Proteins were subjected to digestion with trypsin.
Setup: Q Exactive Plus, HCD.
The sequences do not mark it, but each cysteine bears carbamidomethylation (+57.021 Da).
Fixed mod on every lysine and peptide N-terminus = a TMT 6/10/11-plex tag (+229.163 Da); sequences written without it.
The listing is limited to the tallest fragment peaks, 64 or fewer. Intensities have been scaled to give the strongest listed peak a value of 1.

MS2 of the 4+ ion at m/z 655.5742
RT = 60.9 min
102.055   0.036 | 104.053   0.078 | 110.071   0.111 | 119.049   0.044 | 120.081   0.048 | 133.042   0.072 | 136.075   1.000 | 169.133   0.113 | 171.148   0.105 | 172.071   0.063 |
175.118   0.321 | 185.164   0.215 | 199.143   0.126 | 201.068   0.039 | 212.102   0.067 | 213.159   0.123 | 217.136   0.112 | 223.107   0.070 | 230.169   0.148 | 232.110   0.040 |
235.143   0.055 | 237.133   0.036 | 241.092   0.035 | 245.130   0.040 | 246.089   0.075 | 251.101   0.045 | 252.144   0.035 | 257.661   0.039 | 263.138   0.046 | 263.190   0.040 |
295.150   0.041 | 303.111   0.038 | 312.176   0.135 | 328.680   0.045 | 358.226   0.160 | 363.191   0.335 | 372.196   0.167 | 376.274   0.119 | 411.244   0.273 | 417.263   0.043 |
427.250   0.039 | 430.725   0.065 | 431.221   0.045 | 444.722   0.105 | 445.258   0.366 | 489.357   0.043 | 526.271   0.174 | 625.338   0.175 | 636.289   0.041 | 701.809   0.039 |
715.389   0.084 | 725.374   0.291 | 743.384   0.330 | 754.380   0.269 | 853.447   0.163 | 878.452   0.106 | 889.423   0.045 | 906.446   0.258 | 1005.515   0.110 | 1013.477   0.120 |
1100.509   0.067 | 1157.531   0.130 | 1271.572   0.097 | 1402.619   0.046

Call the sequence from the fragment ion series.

The neutral mass is 2618.268 Da for the 4+ precursor at m/z 655.5742.

Here is the y series, read from the C-terminus and starting from water plus a proton (19.018):
y1 175.118: +156.100 = R
y2 312.176: +137.058 = H
y3 411.244: +99.068 = V
y4 526.271: +115.027 = D
y5 625.338: +99.067 = V
y6 754.380: +129.042 = E
y7 853.447: +99.067 = V
y8 1013.477: +160.030 = C(+57.02)
y9 1100.509: +87.032 = S
y10 1157.531: +57.022 = G
y11 1271.572: +114.041 = N
y12 1402.619: +131.047 = M
From the last y ion to the intact peptide (MH+): 1216.66 = an open gap

We read the b series from the N-terminus, starting from a proton (1.007):
b1 358.226: +357.219 = Q with the terminal +229.16
b2 445.258: +87.032 = S
b? 743.384: +298.126 = an open gap
b? 906.446: +163.062 = Y
b? 1005.515: +99.069 = V

b 1005.515 plus y 1402.619 differs from the neutral mass plus two protons by 212.15 = maybe L/I + V; order not shown

That gives QS(298.126 Da)YV(212.15 Da)MNGSCVEVDVHR; these steps do not settle the rest.

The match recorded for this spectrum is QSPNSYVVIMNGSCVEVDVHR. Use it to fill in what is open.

298.126 Da is PNS, whose residues add up to 298.128.
212.15 Da is VI, whose residues add up to 212.152.
Peptide mass: 2618.278 Da (calculated).

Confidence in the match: confident
Interpreted peaks: immonium E = 102.055; immonium M = 104.053; immonium H = 110.071; immonium C(cam) = 133.042; immonium Y = 136.075; int VV-CO = 171.148; int NG = 172.071; y1 = 175.118; int VI-CO = 185.164; int VV = 199.143; int PN = 212.102; int VI = 213.159; int IM-CO = 217.136; int SY-CO = 223.107; whole tag = 230.169; int YV-CO = 235.143; int VH = 237.133; int IM = 245.130; int MN = 246.089; int SY = 251.101; int YV = 263.138; y2-NH3 = 295.150; int MNG = 303.111; y2 = 312.176; b1 = 358.226; y3 = 411.244; a2 = 417.263; b2-H2O = 427.250; b2 = 445.258; y4 = 526.271; y5 = 625.338; y11^2 = 636.289; y12^2 = 701.809; a5 = 715.389; b5-H2O = 725.374; b5 = 743.384; y6 = 754.380; y7 = 853.447; a6 = 878.452; b6-NH3 = 889.423; b6 = 906.446; b7 = 1005.515; y8 = 1013.477; y9 = 1100.509; y10 = 1157.531; y11 = 1271.572; y12 = 1402.619